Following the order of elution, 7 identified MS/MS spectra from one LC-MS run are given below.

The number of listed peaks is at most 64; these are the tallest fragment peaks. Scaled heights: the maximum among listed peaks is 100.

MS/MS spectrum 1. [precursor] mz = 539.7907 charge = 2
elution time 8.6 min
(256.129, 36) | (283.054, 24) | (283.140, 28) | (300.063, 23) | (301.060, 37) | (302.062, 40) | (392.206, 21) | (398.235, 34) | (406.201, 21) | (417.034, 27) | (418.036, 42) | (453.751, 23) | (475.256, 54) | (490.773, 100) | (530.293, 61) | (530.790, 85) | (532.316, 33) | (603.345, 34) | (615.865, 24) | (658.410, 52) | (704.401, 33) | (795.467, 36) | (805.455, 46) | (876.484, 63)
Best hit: TTATTAAAAATK
Confidence: 0.90
Close rivals: none in contention
Monoisotopic mass: 1077.5666 Da
Intensity explained: 34%
Backbone bonds with an ion: 5 of 11
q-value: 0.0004
Measured neutral mass: 1077.567 Da
Ion assignments:
(256.129, 36) b3-18 | (283.054, 24) ? | (283.140, 28) ? | (300.063, 23) ? | (301.060, 37) ? | (302.062, 40) ? | (392.206, 21) ? | (398.235, 34) ? | (406.201, 21) ? | (417.034, 27) ? | (418.036, 42) ? | (453.751, 23) ? | (475.256, 54) ? | (490.773, 100) ? | (530.293, 61) ? | (530.790, 85) p-18(2+) | (532.316, 33) y6 | (603.345, 34) y7 | (615.865, 24) ? | (658.410, 52) ? | (704.401, 33) y8 | (795.467, 36) ? | (805.455, 46) y9 | (876.484, 63) y10

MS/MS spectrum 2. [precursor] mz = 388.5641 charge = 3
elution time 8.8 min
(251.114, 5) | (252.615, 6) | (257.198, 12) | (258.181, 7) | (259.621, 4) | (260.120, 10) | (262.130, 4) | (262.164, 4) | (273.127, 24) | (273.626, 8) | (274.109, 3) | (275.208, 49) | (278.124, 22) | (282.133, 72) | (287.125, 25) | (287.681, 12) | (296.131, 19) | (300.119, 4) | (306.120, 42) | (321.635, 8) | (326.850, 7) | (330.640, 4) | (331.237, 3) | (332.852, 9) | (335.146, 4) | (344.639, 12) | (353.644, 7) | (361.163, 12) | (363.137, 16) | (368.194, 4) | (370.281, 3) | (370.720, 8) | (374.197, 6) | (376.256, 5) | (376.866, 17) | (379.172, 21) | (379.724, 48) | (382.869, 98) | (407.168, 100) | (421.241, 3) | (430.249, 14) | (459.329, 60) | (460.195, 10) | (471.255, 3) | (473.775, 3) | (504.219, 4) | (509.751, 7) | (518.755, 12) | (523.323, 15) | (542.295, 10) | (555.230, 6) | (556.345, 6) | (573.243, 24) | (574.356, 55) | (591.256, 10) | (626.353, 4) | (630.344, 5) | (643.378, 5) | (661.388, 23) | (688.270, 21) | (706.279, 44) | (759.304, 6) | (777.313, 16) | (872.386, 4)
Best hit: AKEAAAVFTKK
Confidence: 0.90
Close rivals: none in contention
Monoisotopic mass: 1162.6710 Da
Intensity explained: 10%
Backbone bonds with an ion: 5 of 10
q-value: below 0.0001
Measured neutral mass: 1162.670 Da
Ion assignments:
(251.114, 5) ? | (252.615, 6) ? | (257.198, 12) y2-18 | (258.181, 7) y2-17 | (259.621, 4) ? | (260.120, 10) ? | (262.130, 4) ? | (262.164, 4) y4(2+) | (273.127, 24) ? | (273.626, 8) ? | (274.109, 3) ? | (275.208, 49) y2 | (278.124, 22) ? | (282.133, 72) ? | (287.125, 25) ? | (287.681, 12) ? | (296.131, 19) ? | (300.119, 4) ? | (306.120, 42) ? | (321.635, 8) ? | (326.850, 7) ? | (330.640, 4) ? | (331.237, 3) ? | (332.852, 9) ? | (335.146, 4) ? | (344.639, 12) ? | (353.644, 7) ? | (361.163, 12) ? | (363.137, 16) ? | (368.194, 4) ? | (370.281, 3) ? | (370.720, 8) ? | (374.197, 6) ? | (376.256, 5) y3 | (376.866, 17) ? | (379.172, 21) ? | (379.724, 48) ? | (382.869, 98) ? | (407.168, 100) ? | (421.241, 3) ? | (430.249, 14) ? | (459.329, 60) ? | (460.195, 10) ? | (471.255, 3) b5 | (473.775, 3) y9-18(2+) | (504.219, 4) ? | (509.751, 7) ? | (518.755, 12) ? | (523.323, 15) y4 | (542.295, 10) b6 | (555.230, 6) ? | (556.345, 6) ? | (573.243, 24) ? | (574.356, 55) ? | (591.256, 10) ? | (626.353, 4) ? | (630.344, 5) ? | (643.378, 5) ? | (661.388, 23) ? | (688.270, 21) ? | (706.279, 44) ? | (759.304, 6) ? | (777.313, 16) ? | (872.386, 4) ?

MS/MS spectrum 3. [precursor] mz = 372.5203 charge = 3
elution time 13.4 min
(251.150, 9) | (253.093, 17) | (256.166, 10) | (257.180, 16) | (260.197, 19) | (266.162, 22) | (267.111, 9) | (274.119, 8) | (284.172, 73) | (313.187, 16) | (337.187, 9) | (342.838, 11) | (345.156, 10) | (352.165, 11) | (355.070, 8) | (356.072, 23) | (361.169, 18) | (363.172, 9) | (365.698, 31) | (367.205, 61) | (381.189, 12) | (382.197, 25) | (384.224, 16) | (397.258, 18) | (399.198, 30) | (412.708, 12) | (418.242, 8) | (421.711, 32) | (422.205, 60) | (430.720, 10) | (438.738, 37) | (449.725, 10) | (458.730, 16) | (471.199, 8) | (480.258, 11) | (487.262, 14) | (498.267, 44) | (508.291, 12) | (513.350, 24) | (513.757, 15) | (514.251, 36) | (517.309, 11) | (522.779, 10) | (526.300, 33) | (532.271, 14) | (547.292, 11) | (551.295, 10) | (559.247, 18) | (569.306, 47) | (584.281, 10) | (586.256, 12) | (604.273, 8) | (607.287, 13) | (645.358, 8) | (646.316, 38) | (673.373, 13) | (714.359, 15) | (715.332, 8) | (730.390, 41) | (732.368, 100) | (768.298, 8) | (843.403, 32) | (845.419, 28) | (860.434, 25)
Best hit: AQADGFEHIK
Confidence: 0.99
Close rivals: none in contention
Monoisotopic mass: 1114.5407 Da
Intensity explained: 21%
Backbone bonds with an ion: 7 of 9
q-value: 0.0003
Measured neutral mass: 1114.539 Da
Ion assignments:
(251.150, 9) ? | (253.093, 17) ? | (256.166, 10) ? | (257.180, 16) ? | (260.197, 19) y2 | (266.162, 22) ? | (267.111, 9) ? | (274.119, 8) ? | (284.172, 73) ? | (313.187, 16) ? | (337.187, 9) y5(2+) | (342.838, 11) ? | (345.156, 10) ? | (352.165, 11) ? | (355.070, 8) ? | (356.072, 23) ? | (361.169, 18) ? | (363.172, 9) ? | (365.698, 31) y6(2+) | (367.205, 61) ? | (381.189, 12) ? | (382.197, 25) ? | (384.224, 16) ? | (397.258, 18) y3 | (399.198, 30) ? | (412.708, 12) ? | (418.242, 8) ? | (421.711, 32) ? | (422.205, 60) ? | (430.720, 10) ? | (438.738, 37) ? | (449.725, 10) y8-18(2+) | (458.730, 16) y8(2+) | (471.199, 8) internal GFEH | (480.258, 11) ? | (487.262, 14) ? | (498.267, 44) ? | (508.291, 12) y4-18 | (513.350, 24) ? | (513.757, 15) y9-18(2+) | (514.251, 36) y9-17(2+) | (517.309, 11) ? | (522.779, 10) ? | (526.300, 33) y4 | (532.271, 14) ? | (547.292, 11) ? | (551.295, 10) ? | (559.247, 18) ? | (569.306, 47) ? | (584.281, 10) ? | (586.256, 12) ? | (604.273, 8) ? | (607.287, 13) ? | (645.358, 8) ? | (646.316, 38) ? | (673.373, 13) y5 | (714.359, 15) ? | (715.332, 8) ? | (730.390, 41) y6 | (732.368, 100) ? | (768.298, 8) ? | (843.403, 32) ? | (845.419, 28) y7 | (860.434, 25) ?
Likely interfering peptide: AAIQYAVDHK, 3+, precursor 372.53. Ions: 256.166 (b3), 284.172 (y2), 384.224 (b4), 399.198 (y3), 498.267 (y4), 547.292 (b5), 569.306 (y5), 732.368 (y6), 860.434 (y7)

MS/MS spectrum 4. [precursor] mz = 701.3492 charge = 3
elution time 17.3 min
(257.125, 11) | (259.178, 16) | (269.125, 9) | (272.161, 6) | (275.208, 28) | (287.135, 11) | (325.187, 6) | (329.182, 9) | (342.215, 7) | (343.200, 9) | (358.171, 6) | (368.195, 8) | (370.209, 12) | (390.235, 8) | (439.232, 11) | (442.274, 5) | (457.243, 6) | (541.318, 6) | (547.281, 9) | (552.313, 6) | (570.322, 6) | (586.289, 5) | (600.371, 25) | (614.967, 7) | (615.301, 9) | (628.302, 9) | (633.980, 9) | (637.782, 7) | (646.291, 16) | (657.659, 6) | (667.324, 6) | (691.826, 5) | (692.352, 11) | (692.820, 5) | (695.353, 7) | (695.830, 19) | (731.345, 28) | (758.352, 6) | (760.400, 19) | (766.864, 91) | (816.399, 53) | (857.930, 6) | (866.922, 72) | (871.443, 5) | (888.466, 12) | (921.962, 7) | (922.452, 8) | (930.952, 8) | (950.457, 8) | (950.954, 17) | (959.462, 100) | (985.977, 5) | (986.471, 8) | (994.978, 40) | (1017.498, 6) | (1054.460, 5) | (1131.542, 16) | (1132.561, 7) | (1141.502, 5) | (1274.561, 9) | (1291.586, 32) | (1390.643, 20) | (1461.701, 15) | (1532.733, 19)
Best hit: LAGQTVAAVC(+57.02)NEQC(+57.02)PLDKK
Confidence: 0.99
Close rivals: none in contention
Monoisotopic mass: 2101.0296 Da
Intensity explained: 82%
Backbone bonds with an ion: 16 of 18
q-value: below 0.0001
Measured neutral mass: 2101.026 Da
Ion assignments:
(257.125, 11) internal AGQ | (259.178, 16) ? | (269.125, 9) internal GQT-18 | (272.161, 6) internal TVA | (275.208, 28) y2 | (287.135, 11) internal GQT | (325.187, 6) ? | (329.182, 9) internal QTV | (342.215, 7) a4 | (343.200, 9) internal TVAA | (358.171, 6) internal AGQT | (368.195, 8) ? | (370.209, 12) b4 | (390.235, 8) y3 | (439.232, 11) ? | (442.274, 5) ? | (457.243, 6) ? | (541.318, 6) ? | (547.281, 9) ? | (552.313, 6) b6-18 | (570.322, 6) b6 | (586.289, 5) ? | (600.371, 25) y5 | (614.967, 7) ? | (615.301, 9) ? | (628.302, 9) ? | (633.980, 9) ? | (637.782, 7) y10-17(2+) | (646.291, 16) y10(2+) | (657.659, 6) ? | (667.324, 6) ? | (691.826, 5) ? | (692.352, 11) ? | (692.820, 5) ? | (695.353, 7) p-18(3+) | (695.830, 19) y11(2+) | (731.345, 28) y12(2+) | (758.352, 6) y13-17(2+) | (760.400, 19) y6 | (766.864, 91) y13(2+) | (816.399, 53) y14(2+) | (857.930, 6) ? | (866.922, 72) y15(2+) | (871.443, 5) y7-17 | (888.466, 12) y7 | (921.962, 7) ? | (922.452, 8) ? | (930.952, 8) y16(2+) | (950.457, 8) y17-18(2+) | (950.954, 17) y17-17(2+) | (959.462, 100) y17(2+) | (985.977, 5) y18-18(2+) | (986.471, 8) y18-17(2+) | (994.978, 40) y18(2+) | (1017.498, 6) y8 | (1054.460, 5) ? | (1131.542, 16) y9 | (1132.561, 7) ? | (1141.502, 5) ? | (1274.561, 9) y10-17 | (1291.586, 32) y10 | (1390.643, 20) y11 | (1461.701, 15) y12 | (1532.733, 19) y13

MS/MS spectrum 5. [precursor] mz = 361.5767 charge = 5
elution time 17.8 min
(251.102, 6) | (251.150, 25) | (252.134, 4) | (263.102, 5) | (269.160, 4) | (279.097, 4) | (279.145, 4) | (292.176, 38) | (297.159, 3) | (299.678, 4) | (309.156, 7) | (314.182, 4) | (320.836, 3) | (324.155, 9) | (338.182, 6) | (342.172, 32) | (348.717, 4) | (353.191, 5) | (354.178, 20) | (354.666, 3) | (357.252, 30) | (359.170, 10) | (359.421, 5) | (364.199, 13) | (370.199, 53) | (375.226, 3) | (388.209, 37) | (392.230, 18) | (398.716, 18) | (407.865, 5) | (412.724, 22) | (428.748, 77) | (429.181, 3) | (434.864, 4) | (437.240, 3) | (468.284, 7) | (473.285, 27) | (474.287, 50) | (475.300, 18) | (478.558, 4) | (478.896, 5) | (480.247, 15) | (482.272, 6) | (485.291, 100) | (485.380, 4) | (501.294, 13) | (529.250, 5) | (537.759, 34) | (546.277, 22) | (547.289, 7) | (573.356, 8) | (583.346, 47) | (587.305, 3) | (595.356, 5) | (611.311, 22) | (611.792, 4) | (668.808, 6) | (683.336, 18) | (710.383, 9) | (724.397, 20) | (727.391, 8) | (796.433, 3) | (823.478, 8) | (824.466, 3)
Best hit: KGQGPDFDYLHAHYR
Confidence: 0.99
Close rivals: none in contention
Monoisotopic mass: 1802.8489 Da
Intensity explained: 21%
Backbone bonds with an ion: 10 of 14
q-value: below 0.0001
Measured neutral mass: 1802.847 Da
Ion assignments:
(251.102, 6) ? | (251.150, 25) ? | (252.134, 4) ? | (263.102, 5) ? | (269.160, 4) ? | (279.097, 4) ? | (279.145, 4) ? | (292.176, 38) ? | (297.159, 3) b3-17 | (299.678, 4) ? | (309.156, 7) ? | (314.182, 4) b3 | (320.836, 3) ? | (324.155, 9) ? | (338.182, 6) y2 | (342.172, 32) y5(2+) | (348.717, 4) ? | (353.191, 5) b4-18 | (354.178, 20) b4-17 | (354.666, 3) ? | (357.252, 30) ? | (359.170, 10) ? | (359.421, 5) ? | (364.199, 13) ? | (370.199, 53) ? | (375.226, 3) ? | (388.209, 37) ? | (392.230, 18) ? | (398.716, 18) y6(2+) | (407.865, 5) y9(3+) | (412.724, 22) ? | (428.748, 77) ? | (429.181, 3) ? | (434.864, 4) ? | (437.240, 3) ? | (468.284, 7) ? | (473.285, 27) ? | (474.287, 50) ? | (475.300, 18) ? | (478.558, 4) y11(3+) | (478.896, 5) y11(3+) 13C | (480.247, 15) y7(2+) | (482.272, 6) ? | (485.291, 100) ? | (485.380, 4) ? | (501.294, 13) ? | (529.250, 5) y4-17 | (537.759, 34) y8(2+) | (546.277, 22) y4 | (547.289, 7) ? | (573.356, 8) ? | (583.346, 47) ? | (587.305, 3) ? | (595.356, 5) ? | (611.311, 22) ? | (611.792, 4) ? | (668.808, 6) y10(2+) | (683.336, 18) y5 | (710.383, 9) ? | (724.397, 20) ? | (727.391, 8) ? | (796.433, 3) ? | (823.478, 8) ? | (824.466, 3) ?
Likely interfering peptide: HIHLPEPIK, 3+, precursor 361.88. Ions: 251.150 (b2), 357.252 (y3), 388.209 (b3), 501.294 (b4), 583.346 (y5), 727.391 (b6)

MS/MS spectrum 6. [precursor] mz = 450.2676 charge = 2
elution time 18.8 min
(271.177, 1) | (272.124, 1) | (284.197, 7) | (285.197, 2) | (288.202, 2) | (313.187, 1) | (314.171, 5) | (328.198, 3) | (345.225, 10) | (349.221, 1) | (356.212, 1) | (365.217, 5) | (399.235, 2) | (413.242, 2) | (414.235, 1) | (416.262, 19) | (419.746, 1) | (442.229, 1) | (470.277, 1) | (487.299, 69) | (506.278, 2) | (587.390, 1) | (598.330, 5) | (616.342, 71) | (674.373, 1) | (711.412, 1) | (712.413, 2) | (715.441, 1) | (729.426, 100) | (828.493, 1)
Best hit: AVLEAAGIR
Confidence: 0.99
Close rivals: none in contention
Monoisotopic mass: 898.5236 Da
Intensity explained: 96%
Backbone bonds with an ion: 7 of 8
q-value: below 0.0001
Measured neutral mass: 898.521 Da
Ion assignments:
(271.177, 1) y2-17 | (272.124, 1) internal EAA | (284.197, 7) b3 | (285.197, 2) ? | (288.202, 2) y2 | (313.187, 1) internal AAGI | (314.171, 5) internal LEA | (328.198, 3) y3-17 | (345.225, 10) y3 | (349.221, 1) ? | (356.212, 1) y7-18(2+) | (365.217, 5) y7(2+) | (399.235, 2) y4-17 | (413.242, 2) b4 | (414.235, 1) ? | (416.262, 19) y4 | (419.746, 1) ? | (442.229, 1) ? | (470.277, 1) y5-17 | (487.299, 69) y5 | (506.278, 2) ? | (587.390, 1) ? | (598.330, 5) y6-18 | (616.342, 71) y6 | (674.373, 1) ? | (711.412, 1) y7-18 | (712.413, 2) ? | (715.441, 1) ? | (729.426, 100) y7 | (828.493, 1) y8

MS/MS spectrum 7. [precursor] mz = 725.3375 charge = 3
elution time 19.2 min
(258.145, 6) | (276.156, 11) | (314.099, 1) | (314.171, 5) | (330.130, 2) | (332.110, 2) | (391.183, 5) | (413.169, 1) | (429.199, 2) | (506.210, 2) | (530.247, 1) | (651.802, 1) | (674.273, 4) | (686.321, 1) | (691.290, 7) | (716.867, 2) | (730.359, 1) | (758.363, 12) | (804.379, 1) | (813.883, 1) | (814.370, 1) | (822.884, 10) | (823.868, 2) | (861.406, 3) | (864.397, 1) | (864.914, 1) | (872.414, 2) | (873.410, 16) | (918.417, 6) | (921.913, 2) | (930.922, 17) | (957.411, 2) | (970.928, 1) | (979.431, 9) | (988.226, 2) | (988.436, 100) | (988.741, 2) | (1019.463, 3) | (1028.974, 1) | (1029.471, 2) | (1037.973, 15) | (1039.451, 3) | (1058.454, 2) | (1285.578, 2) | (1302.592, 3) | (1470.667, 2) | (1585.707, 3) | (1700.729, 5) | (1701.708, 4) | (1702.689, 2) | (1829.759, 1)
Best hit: VVDDTEGRPWTGGLGQDDEK
Confidence: 0.99
Close rivals: none in contention
Monoisotopic mass: 2172.9924 Da
Intensity explained: 85%
Backbone bonds with an ion: 14 of 19
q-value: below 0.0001
Measured neutral mass: 2172.991 Da
Ion assignments:
(258.145, 6) y2-18 | (276.156, 11) y2 | (314.099, 1) internal DDT-18 | (314.171, 5) b3 | (330.130, 2) internal VDD | (332.110, 2) internal DDT | (391.183, 5) y3 | (413.169, 1) ? | (429.199, 2) b4 | (506.210, 2) y4 | (530.247, 1) b5 | (651.802, 1) y12(2+) | (674.273, 4) ? | (686.321, 1) ? | (691.290, 7) y6 | (716.867, 2) ? | (730.359, 1) ? | (758.363, 12) y14(2+) | (804.379, 1) y7 | (813.883, 1) y15-18(2+) | (814.370, 1) y15-17(2+) | (822.884, 10) y15(2+) | (823.868, 2) ? | (861.406, 3) ? | (864.397, 1) y16-18(2+) | (864.914, 1) ? | (872.414, 2) b8 | (873.410, 16) y16(2+) | (918.417, 6) y9 | (921.913, 2) y17-18(2+) | (930.922, 17) y17(2+) | (957.411, 2) ? | (970.928, 1) ? | (979.431, 9) y18-18(2+) | (988.226, 2) ? | (988.436, 100) y18(2+) | (988.741, 2) ? | (1019.463, 3) y10 | (1028.974, 1) y19-18(2+) | (1029.471, 2) y19-18(2+) 13C | (1037.973, 15) y19(2+) | (1039.451, 3) ? | (1058.454, 2) ? | (1285.578, 2) y12-17 | (1302.592, 3) y12 | (1470.667, 2) ? | (1585.707, 3) ? | (1700.729, 5) ? | (1701.708, 4) ? | (1702.689, 2) ? | (1829.759, 1) ?

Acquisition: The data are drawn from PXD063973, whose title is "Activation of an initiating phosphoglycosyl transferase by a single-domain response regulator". In terms of species, the sample is from Myxococcus xanthus DK 1622. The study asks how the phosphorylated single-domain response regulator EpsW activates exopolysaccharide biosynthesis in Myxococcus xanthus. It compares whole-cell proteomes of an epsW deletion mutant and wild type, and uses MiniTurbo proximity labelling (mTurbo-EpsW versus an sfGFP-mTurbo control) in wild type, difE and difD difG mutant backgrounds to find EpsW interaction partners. The peptides result from digestion with trypsin. The instrument in this experiment was Orbitrap Exploris 480; ions were fragmented by HCD.